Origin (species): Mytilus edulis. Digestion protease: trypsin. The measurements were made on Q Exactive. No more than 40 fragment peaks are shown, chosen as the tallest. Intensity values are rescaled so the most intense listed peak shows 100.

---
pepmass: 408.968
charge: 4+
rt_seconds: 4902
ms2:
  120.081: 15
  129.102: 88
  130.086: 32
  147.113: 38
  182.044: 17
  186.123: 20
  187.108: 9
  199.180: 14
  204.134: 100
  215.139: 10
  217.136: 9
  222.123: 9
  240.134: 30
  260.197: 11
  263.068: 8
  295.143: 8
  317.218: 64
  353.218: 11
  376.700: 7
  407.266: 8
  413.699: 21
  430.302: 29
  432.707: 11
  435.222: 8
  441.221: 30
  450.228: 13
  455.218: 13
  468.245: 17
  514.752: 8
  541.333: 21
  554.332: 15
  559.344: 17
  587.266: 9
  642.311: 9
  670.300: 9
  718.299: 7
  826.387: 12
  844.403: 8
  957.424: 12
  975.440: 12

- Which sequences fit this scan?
    EKLDKDDMVELLGK, probability 99%

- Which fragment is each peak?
  147.113 y1, 204.134 y2, 317.218 y3, 430.302 y4, 559.344 y5, 844.403 b7, 975.440 b8, 129.102 y1-H2O, 130.086 y1-NH3, 186.123 y2-H2O, 187.108 y2-NH3, 541.333 y5-H2O, 240.134 b2-H2O, 353.218 b3-H2O, 468.245 b4-H2O, 826.387 b7-H2O, 413.699 b7-H2O++, 957.424 b8-H2O

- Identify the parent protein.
  AFG3 (MEDL_41289, A0A8S3TCP5), residues 52 to 65.

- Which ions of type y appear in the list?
  y1, y2, y3, y4 and y5.

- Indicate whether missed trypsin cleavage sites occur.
  2; cleavage was missed after K2 and K5.

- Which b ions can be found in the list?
  b7 and b8.